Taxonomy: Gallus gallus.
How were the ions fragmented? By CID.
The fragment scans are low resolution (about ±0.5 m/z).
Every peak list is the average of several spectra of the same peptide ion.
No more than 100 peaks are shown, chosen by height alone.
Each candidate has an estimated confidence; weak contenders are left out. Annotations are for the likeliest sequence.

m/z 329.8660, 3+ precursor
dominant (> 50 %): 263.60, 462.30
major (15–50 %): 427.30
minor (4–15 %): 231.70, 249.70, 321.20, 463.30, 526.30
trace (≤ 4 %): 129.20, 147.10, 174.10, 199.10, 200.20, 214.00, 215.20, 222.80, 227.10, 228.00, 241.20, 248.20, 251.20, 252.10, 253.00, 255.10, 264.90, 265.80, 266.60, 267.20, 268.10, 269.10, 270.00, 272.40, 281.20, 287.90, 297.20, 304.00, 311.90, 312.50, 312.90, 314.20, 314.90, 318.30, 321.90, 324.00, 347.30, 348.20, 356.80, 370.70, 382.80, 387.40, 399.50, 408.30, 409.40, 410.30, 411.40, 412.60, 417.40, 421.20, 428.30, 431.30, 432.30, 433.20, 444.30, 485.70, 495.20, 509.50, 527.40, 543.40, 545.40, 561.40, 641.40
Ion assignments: y3 (347.30); y4 (462.30); y4^2 (231.70); b4 (427.30); b5 (526.30); b5^2 (263.60); b6^2 (321.20); b4 isotope (428.30); y4 isotope (463.30); b5 isotope (527.40)
Possible peptides:
  KANLVDVTK (99%)
Modifications: none
Calculated monoisotopic mass: 986.5760 Da
Intensity explained: 84%
Source protein: Vitellogenin-1 (VTG1, P87498)
Residues the ladder does not order: K1-L4, V7-K9